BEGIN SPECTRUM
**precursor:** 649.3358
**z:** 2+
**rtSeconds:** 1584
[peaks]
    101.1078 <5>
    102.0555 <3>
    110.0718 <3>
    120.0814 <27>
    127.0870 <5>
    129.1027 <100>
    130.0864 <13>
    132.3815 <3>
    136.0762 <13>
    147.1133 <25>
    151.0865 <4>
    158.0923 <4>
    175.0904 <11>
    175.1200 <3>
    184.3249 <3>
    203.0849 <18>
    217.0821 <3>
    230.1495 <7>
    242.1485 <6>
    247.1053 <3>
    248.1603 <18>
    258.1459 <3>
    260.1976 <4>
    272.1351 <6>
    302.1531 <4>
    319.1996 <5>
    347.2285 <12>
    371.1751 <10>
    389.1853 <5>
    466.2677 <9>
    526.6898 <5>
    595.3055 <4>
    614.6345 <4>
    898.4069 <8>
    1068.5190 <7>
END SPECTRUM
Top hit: KTGLSSEEFATK, probability 99%
Modified residues: none
Calculated mass: 1296.6561 Da
Error: +0.7 ppm
Explained intensity: 64%
Cleavages seen: 7 of 11
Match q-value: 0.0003
Identified fragments: 147.1133 is y1+, 248.1603 is y2+, 319.1996 is y3+, 466.2677 is y4+, 595.3055 is y5+, 898.4069 is y8+, 1068.5190 is y10+, 230.1495 is b2+, 129.1027 is y1-H2O+, 130.0864 is y1-NH3+, 101.1078 is a1+, 258.1459 is internal GLS, 102.0555 is E immonium, 120.0814 is F immonium

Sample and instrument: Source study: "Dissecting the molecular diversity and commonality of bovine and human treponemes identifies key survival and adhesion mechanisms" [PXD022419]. Protease: trypsin. The instrument was Q Exactive.